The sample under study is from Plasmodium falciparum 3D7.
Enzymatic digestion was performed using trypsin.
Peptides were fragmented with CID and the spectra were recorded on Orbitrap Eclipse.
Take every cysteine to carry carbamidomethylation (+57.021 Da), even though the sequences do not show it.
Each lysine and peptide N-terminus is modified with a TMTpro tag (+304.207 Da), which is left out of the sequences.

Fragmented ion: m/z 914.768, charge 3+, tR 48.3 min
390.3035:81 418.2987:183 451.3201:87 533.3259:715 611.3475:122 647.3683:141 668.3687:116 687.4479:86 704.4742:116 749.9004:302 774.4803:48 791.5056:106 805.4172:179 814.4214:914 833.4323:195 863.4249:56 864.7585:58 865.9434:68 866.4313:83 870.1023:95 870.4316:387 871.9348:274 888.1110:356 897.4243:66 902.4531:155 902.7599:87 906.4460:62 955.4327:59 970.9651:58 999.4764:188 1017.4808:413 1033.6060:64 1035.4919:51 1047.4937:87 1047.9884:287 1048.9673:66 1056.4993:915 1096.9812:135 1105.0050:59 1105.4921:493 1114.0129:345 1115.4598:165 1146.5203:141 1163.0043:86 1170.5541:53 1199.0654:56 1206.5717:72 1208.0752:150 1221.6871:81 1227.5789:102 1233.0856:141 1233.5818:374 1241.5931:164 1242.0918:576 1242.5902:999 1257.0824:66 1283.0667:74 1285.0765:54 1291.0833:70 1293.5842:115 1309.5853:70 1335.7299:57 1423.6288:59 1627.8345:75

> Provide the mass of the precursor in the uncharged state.
Evaluating 3 × (m/z − 1.00728) gives 2741.282 Da.

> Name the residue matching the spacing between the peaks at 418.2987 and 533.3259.
The peaks are 115.0272 apart, matching aspartate (D) with residue mass 115.0269.

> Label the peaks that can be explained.
- 451.32: y1
- 704.47: y3
- 791.51: y4
- 1033.61: y6
- 1221.69: y8
- 611.35: y8^2
- 1335.73: y9
- 668.37: y9^2
- 749.90: y10^2
- 1627.83: y11
- 814.42: y11^2
- 871.93: y12^2
- 955.43: y13^2
- 1105.49: y16^2
- 1163.00: y17^2
- 418.30: b1
- 533.33: b2
- 647.37: b3
- 833.43: b5
- 1115.46: b7
- 687.45: y3-NH3
- 774.48: y4-NH3
- 805.42: y11-H2O^2
- 863.42: y12-NH3^2
- 906.45: y13-H3PO4^2
- 970.97: y14-H3PO4^2
- 999.48: y15-H3PO4^2
- 1056.50: y16-H3PO4^2
- 1096.98: y16-NH3^2
- 1114.01: y17-H3PO4^2
- 902.45: b6-H3PO4
- 1017.48: b7-H3PO4
- 1146.52: b8-H3PO4
- 1309.59: b9-H3PO4
- 1423.63: b10-H3PO4
- 390.30: a1

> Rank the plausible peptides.
IDNGES[Phospho]DEYNSTNQSPRK
Certainty: 0.99